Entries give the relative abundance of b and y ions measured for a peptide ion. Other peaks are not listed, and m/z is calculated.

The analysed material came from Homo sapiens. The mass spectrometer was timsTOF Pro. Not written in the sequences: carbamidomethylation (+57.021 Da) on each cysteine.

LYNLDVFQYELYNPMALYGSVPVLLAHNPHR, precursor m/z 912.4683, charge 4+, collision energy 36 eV
277.155	30 (b2+)
391.198	16 (b3+)
504.282	33 (b4+)
523.274	65 (y4+)
577.333	55 (y10++)
619.309	39 (b5+)
660.332	44 (y5+)
698.894	100 (y13++)
718.377	28 (b6+)
731.370	32 (y6+)
780.426	62 (y14++)
836.968	72 (y15++)
865.445	22 (b7+)
872.486	37 (y16++)
938.007	55 (y17++)
986.533	33 (y18++)
993.504	49 (b8+)
1043.554	44 (y19++)
1153.659	41 (y10+)
1156.567	11 (b9+)
1181.628	43 (y21++)
1285.610	25 (b10+)
1396.781	18 (y13+)
1398.694	11 (b11+)

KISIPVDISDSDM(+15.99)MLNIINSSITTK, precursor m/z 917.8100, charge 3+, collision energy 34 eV
349.208	100 (y3+)
442.302	90 (b4+)
462.292	26 (y4+)
549.324	54 (y5+)
635.830	92 (b12++)
636.356	46 (y6+)
638.424	52 (b6+)
709.348	70 (b13++)
750.399	50 (y7+)
753.451	46 (b7+)
774.868	62 (b14++)
831.410	50 (b15++)
863.483	35 (y8+)
866.535	40 (b8+)
888.431	66 (b16++)
944.973	35 (b17++)
976.567	29 (y9+)
1001.515	46 (b18++)
1057.503	50 (y19++)
1090.610	37 (y10+)

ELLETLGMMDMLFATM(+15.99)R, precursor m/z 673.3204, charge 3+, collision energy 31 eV
423.202	19 (y3+)
494.239	100 (y4+)
641.308	92 (y5+)
756.414	54 (b7+)
887.454	89 (b8+)
1133.522	47 (b10+)

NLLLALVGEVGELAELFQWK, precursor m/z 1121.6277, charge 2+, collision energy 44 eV
228.134	70 (b2+)
333.192	47 (y2+)
341.218	21 (b3+)
454.302	100 (b4+)
461.251	59 (y3+)
525.340	36 (b5+)
608.319	93 (y4+)
638.424	90 (b6+)
721.403	39 (y5+)
737.492	42 (b7+)
794.513	55 (b8+)
850.446	6 (y6+)
921.483	44 (y7+)
923.556	20 (b9+)
1022.624	56 (b10+)
1034.567	47 (y8+)
1079.646	50 (b11+)
1163.609	36 (y9+)
1208.688	15 (b12+)
1220.631	41 (y10+)
1319.699	52 (y11+)
1321.773	49 (b13+)
1505.763	67 (y13+)

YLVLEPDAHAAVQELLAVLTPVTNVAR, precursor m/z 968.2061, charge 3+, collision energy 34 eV
246.156	64 (y2+)
378.722	73 (y7++)
535.322	57 (y10++)
560.315	58 (y5+)
570.840	58 (y11++)
618.350	88 (b5+)
756.436	100 (y7+)
768.888	63 (b14++)
825.430	68 (b15++)
857.484	75 (y8+)
881.972	54 (b16++)
917.491	43 (b17++)
967.025	79 (b18++)
970.568	70 (y9+)
1023.567	39 (b19++)
1069.636	21 (y10+)
1074.091	48 (b20++)
1140.674	7 (y11+)
1253.758	29 (y12+)
1495.884	12 (y14+)

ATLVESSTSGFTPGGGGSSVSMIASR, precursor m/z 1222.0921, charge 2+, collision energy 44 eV
333.188	100 (y3+)
446.272	64 (y4+)
514.287	44 (b5+)
577.313	45 (y5+)
601.319	55 (b6+)
664.345	51 (y6+)
688.351	36 (b7+)
789.399	65 (b8+)
876.431	53 (b9+)
933.452	16 (b10+)
994.499	51 (y10+)
1080.521	33 (b11+)
1181.568	66 (b12+)
1262.616	42 (y14+)
1335.643	39 (b14+)
1363.663	40 (y15+)

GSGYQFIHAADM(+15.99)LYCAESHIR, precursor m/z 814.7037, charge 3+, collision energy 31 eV
640.273	23 (b6+)
648.297	37 (y10++)
704.322	54 (b13++)
705.811	36 (y11++)
845.377	100 (y14++)
961.453	6 (b9+)
1032.490	18 (b10+)